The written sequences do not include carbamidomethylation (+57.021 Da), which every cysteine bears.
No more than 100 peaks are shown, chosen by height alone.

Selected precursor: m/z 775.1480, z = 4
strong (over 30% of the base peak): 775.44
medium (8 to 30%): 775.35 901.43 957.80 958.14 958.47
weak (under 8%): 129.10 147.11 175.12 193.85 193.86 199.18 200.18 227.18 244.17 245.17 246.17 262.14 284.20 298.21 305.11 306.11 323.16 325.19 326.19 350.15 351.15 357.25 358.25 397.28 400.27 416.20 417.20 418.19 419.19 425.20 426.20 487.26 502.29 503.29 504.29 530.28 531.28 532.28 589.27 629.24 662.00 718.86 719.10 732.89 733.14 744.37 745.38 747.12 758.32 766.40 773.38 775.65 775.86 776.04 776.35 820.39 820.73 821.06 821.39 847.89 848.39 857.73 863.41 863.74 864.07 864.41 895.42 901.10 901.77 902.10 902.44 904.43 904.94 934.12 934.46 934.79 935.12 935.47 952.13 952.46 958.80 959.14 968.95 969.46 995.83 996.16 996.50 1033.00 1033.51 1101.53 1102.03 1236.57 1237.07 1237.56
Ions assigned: 175.12: y1 +R, 400.27: y3 +KP, 773.38: y6 +EED, 847.89: y13²⁺, 904.43: y14²⁺ +I, 968.95: y15²⁺ +E, 1033.00: y16²⁺ +K, 1101.53: y17²⁺ +H, 820.39: y19³⁺ +EQ, 863.41: y20³⁺ +E, 901.10: y21³⁺ +I, 934.12: y22³⁺ +V, 957.80: y23³⁺ +A, 227.18: b2 +LL, 298.21: b3 +A, 397.28: b4 +V, 199.18: a2, 284.20: internal-LAV, 200.18: a2 isotope, 820.73: y19³⁺ isotope, 821.06: y19³⁺ 2nd isotope, 821.39: y19³⁺ 3rd isotope, 848.39: y13²⁺ isotope, 863.74: y20³⁺ isotope, 864.07: y20³⁺ 2nd isotope, 864.41: y20³⁺ 3rd isotope, 901.43: y21³⁺ isotope, 901.77: y21³⁺ 2nd isotope, 902.10: y21³⁺ 3rd isotope, 904.94: y14²⁺ isotope, 934.46: y22³⁺ isotope, 934.79: y22³⁺ 2nd isotope, 935.12: y22³⁺ 3rd isotope, 958.14: y23³⁺ isotope, 958.47: y23³⁺ 2nd isotope, 958.80: y23³⁺ 3rd isotope, 969.46: y15²⁺ isotope, 1033.51: y16²⁺ isotope, 1102.03: y17²⁺ isotope
Putative peptide: LLAVIEEQHKEIHQQRQEDEEDKPR [0.99]
Modified residues: none
Precursor error: +1.3 ppm
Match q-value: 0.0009
Species: Homo sapiens
Neutral mass: 3096.563 Da
Residues the ladder does not order: E7-Q8, H13-D19, E20-D22, K23-P24

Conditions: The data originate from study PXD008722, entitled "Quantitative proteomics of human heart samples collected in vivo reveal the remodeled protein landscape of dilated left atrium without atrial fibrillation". organism=Homo sapiens. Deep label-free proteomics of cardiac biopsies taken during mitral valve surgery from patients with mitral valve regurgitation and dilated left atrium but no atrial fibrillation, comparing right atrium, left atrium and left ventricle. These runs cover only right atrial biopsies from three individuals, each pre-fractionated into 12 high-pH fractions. The sample: material: right atrium biopsy; clinical group: mitral valve regurgitation; fraction: 7. Digestion enzyme: trypsin. MS2 spectra: HCD, acquired on Q Exactive.